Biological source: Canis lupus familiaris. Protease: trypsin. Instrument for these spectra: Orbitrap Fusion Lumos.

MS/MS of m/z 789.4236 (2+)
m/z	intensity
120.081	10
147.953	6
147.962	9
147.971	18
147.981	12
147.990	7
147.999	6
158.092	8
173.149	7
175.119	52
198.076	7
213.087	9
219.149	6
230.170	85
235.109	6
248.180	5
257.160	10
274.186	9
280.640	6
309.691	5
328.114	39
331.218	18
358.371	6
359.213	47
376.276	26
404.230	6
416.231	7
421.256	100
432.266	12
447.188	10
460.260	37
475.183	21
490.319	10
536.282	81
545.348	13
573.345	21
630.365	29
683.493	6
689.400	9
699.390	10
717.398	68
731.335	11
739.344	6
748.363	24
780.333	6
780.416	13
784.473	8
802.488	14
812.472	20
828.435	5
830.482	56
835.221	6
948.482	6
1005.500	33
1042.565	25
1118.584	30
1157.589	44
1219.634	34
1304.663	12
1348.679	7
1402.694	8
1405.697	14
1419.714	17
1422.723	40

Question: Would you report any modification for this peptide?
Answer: Yep: a TMT 6/10/11-plex tag on the N-terminus.

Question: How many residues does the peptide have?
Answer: Residues: 12.

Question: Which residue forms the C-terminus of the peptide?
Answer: That is arginine (R).

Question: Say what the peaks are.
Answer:
175.119  y1 +R
274.186  y2 +V
421.256  y3 +F
536.282  y4 +D
748.363  y6 +PD
948.482  y8 +SL
1005.500  y9 +G
1118.584  y10 +L
1219.634  y11 +T
359.213  b1 +[TMT6plex]-E
460.260  b2 +T
573.345  b3 +L
630.365  b4 +G
717.398  b5 +S
830.482  b6 +L
1042.565  b8 +PD
1157.589  b9 +D
1304.663  b10 +F
158.092  y1-NH3
257.160  y2-NH3
404.230  y3-NH3
731.335  y6-NH3
699.390  b5-H2O
812.472  b6-H2O
331.218  a1
432.266  a2
545.348  a3
689.400  a5
802.488  a6
780.416  precursor-H2O++
213.087  internal PD
328.114  internal PDD
475.183  internal PDDF
120.081  imm F
230.170  whole tag

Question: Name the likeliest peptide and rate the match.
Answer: [TMT6plex]-ETLGSLPDDFVR
Est. probability: 99%

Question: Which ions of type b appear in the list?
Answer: b1, b2, b3, b4, b5, b6, b8, b9 and b10.

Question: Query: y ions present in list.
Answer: y1, y2, y3, y4, y6, y8, y9, y10 and y11.